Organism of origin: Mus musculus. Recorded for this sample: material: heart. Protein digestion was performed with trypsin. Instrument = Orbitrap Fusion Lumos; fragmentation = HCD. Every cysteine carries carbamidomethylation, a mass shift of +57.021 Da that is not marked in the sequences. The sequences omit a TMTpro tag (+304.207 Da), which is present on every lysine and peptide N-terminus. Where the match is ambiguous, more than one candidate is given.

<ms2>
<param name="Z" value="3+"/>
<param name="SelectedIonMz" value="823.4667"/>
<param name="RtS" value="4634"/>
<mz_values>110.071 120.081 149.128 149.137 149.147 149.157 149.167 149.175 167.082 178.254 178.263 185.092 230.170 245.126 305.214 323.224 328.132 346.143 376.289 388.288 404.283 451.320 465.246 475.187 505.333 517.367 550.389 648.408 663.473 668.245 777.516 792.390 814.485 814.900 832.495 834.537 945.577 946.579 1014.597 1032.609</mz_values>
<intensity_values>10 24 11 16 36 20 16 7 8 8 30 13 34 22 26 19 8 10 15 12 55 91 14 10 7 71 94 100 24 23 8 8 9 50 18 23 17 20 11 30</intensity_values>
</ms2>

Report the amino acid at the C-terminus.
K (lysine).

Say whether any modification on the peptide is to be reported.
Yes, this peptide has oxidation on M10.

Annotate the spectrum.
451.320 y1 +K, 550.389 y2 +V, 663.473 y3 +I, 777.516 y4 +N, 834.537 y5 +G, 404.283 b1 +V, 517.367 b2 +L, 648.408 b3 +M, 832.495 b5 +PS, 945.577 b6 +L, 1032.609 b7 +S, 814.485 b5-H2O, 1014.597 b7-H2O, 376.289 a1, 167.082 int(PS-H2O), 185.092 int(PS), 328.132 int(PTM(+15.99)-H2O), 346.143 int(PTM(+15.99)), 475.187 int(PTM(+15.99)E), 305.214 whole tag, 946.579 b6+i

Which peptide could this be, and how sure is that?
VLMPSLSPTM(+15.99)EQGNIVK [0.99]